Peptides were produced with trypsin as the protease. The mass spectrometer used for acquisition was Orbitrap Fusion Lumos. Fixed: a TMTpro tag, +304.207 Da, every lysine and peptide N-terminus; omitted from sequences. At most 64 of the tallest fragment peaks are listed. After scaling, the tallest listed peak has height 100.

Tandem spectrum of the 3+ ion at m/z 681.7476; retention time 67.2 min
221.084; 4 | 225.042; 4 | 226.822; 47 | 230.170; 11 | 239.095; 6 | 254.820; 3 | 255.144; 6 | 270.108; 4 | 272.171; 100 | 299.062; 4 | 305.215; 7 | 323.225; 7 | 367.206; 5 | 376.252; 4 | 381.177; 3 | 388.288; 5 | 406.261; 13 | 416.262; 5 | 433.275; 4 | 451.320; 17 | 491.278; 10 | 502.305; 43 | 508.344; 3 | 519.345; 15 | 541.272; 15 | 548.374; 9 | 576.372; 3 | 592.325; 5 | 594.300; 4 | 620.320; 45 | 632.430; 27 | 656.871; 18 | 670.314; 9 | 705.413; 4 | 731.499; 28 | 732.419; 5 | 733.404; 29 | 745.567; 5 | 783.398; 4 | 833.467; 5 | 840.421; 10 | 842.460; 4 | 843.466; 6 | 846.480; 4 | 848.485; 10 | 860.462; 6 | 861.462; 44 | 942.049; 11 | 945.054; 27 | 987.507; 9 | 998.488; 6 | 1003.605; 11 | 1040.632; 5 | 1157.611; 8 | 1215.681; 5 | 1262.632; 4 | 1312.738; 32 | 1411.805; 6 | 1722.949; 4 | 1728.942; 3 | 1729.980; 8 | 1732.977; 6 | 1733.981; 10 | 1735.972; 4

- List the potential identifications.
  - TLIVPPDAPMRPK (confidence 0.99)

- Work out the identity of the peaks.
  451.320 y1+ +K, 548.374 y2+ +P, 1003.605 y6+, 502.305 y6++, 1215.681 y8+ +PD, 1312.738 y9+ +P, 656.871 y9++, 1411.805 y10+ +V, 406.261 b1+ +T, 519.345 b2+ +L, 632.430 b3+ +I, 731.499 b4+ +V, 1040.632 b7+ +PPD, 381.177 PPDA internal, 305.215 tag ion

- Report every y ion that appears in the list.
  y1, y2, y6, y8, y9 and y10.

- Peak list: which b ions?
  b1, b2, b3, b4 and b7.